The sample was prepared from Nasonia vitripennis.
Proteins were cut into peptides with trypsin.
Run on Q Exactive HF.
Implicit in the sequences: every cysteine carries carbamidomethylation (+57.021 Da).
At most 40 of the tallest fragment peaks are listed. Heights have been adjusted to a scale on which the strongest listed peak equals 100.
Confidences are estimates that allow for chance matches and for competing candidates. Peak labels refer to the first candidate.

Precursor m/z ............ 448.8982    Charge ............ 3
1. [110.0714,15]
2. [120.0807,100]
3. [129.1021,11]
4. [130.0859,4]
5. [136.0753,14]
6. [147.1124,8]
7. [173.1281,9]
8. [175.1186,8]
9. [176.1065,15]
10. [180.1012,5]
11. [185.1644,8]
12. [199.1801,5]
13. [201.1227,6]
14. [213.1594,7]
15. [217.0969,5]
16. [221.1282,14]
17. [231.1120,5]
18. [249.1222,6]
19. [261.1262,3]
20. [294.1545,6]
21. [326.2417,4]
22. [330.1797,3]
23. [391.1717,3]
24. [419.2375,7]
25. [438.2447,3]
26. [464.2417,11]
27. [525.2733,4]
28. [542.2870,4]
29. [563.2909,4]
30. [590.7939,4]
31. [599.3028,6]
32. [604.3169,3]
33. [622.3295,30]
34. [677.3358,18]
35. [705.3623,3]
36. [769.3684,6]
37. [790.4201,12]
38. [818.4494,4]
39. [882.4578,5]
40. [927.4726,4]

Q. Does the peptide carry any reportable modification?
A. No, there is none to report.

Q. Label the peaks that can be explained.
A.
110.0714  immonium H
120.0807  immonium F
175.1186  y1
294.1545  int(GVH)
419.2375  y3
464.2417  y8^2
542.2870  y10^2
563.2909  y5
590.7939  y11-NH3^2
599.3028  y11^2
677.3358  y6
790.4201  y7
927.4726  y8

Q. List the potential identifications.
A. FNGVHINGSPFR (almost certain)
Probable co-eluting peptide: FTVLLM(ox)PSGPHK, 3+, precursor 448.25. Ions: y1 147.1124, b2 249.1222, y4 438.2447, y5 525.2733, y6 622.3295, y7 769.3684, b7 818.4494